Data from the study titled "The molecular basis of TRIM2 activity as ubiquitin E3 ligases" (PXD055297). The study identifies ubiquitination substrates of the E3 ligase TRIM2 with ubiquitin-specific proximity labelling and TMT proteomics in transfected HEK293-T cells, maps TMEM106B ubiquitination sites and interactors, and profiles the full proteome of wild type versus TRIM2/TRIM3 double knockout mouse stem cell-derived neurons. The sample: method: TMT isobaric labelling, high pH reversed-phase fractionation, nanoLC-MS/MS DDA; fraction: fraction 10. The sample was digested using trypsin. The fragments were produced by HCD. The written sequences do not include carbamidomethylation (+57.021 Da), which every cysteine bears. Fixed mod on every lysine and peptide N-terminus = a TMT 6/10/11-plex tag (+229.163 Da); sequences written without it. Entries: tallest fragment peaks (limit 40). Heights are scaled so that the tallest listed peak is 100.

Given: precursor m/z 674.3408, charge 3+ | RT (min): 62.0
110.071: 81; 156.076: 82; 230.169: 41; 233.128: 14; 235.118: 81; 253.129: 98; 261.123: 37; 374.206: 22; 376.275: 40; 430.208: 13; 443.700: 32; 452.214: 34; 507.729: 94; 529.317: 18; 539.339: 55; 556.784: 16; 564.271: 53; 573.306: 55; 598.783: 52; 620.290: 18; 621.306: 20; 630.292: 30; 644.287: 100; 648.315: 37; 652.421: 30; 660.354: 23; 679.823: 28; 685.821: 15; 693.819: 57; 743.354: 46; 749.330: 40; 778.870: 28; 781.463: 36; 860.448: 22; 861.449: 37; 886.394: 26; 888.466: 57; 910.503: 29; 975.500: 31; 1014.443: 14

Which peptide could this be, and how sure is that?
TCEEHQLCVVAVLPH
Probability: 99%

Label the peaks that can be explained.
* 644.287 = b8^2
* 253.129 = y2
* 507.729 = b6^2
* 156.076 = y1
* 110.071 = Imm-H
* 235.118 = y2-18
* 693.819 = b9^2
* 564.271 = b7^2
* 743.354 = b10^2
* 230.169 = cleaved tag
* 749.330 = b4
* 443.700 = b5^2
* 778.870 = b11^2
* 886.394 = b5
* 620.290 = b3
* 1014.443 = b6

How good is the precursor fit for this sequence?
The m/z calculates to 674.3430, so the error is -3.3 ppm.

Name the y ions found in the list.
y1 and y2.

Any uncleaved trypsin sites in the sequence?
None present.